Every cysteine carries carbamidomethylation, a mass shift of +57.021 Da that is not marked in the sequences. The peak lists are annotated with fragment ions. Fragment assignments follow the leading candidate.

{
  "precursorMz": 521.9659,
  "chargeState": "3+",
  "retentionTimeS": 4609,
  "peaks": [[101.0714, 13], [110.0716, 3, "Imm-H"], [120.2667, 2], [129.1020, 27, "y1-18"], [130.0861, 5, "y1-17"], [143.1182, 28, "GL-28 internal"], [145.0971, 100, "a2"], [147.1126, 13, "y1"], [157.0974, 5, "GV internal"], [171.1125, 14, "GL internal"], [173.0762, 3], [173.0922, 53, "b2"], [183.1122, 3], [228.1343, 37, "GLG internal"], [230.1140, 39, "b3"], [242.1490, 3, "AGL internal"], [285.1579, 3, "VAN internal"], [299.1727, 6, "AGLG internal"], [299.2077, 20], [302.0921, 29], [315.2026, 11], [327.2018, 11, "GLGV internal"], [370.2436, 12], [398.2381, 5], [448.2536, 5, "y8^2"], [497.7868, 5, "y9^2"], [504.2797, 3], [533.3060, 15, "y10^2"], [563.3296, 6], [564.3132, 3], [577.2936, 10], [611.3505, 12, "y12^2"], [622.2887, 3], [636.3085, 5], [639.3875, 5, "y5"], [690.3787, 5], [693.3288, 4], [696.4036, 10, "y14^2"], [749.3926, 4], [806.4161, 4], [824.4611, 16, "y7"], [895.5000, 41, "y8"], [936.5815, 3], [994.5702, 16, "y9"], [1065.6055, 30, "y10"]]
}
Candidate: TAGLGVAVANAHELIK
Probability correct: 99%
Matched intensity: 77%
Cleavages seen: 9 of 15
Species: Liquorilactobacillus hordei
Neutral mass: 1562.876 Da
Order not shown by the fragments: T1-A2, G5-V6, N10-A11, H12-I15

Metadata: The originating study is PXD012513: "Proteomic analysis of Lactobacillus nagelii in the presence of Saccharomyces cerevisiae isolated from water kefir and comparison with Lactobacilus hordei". Sample conditions: organism: Liquorilactobacillus hordei; strain: TMW 1.1822; material: whole culture cells; treatment: none (single culture); time: 10 hour; medium: water kefir medium. Proteolytic enzyme: trypsin. Which instrument and fragmentation? Q Exactive HF and HCD.